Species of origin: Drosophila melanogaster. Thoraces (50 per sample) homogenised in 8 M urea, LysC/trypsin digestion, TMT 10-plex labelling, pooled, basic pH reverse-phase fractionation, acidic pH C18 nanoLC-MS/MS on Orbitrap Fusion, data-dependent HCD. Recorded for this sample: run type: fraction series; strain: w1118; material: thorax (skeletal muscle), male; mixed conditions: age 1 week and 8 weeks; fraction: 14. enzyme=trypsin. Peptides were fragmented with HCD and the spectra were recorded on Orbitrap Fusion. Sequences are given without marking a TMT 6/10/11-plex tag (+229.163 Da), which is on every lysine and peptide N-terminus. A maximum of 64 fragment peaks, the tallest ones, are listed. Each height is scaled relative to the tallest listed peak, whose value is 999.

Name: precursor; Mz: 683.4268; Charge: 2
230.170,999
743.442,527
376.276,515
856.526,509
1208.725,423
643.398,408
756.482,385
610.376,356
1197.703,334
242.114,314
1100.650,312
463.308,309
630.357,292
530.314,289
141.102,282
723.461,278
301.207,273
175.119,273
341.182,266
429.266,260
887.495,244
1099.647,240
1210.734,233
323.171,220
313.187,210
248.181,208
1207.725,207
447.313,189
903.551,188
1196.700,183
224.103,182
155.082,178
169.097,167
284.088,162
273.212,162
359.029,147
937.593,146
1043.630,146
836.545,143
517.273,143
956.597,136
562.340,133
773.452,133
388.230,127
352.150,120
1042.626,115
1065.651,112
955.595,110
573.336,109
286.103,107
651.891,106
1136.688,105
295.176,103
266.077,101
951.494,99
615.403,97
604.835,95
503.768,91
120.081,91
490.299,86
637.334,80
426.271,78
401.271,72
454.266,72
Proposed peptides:
* AQTLLFSK | secure
Mass error: -3.1 ppm | Bonds covered: 7 of 7 | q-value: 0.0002 | Precursor neutral mass: 1364.839 Da
Ion assignments: 120.08 (Imm-F); 230.17 (whole tag); 273.21 (a1); 301.21 (b1); 376.28 (y1); 401.27 (a2); 429.27 (b2); 463.31 (y2); 530.31 (b3); 610.38 (y3); 615.40 (a4); 643.40 (b4); 723.46 (y4); 756.48 (b5); 836.55 (y5); 903.55 (b6); 937.59 (y6); 1065.65 (y7)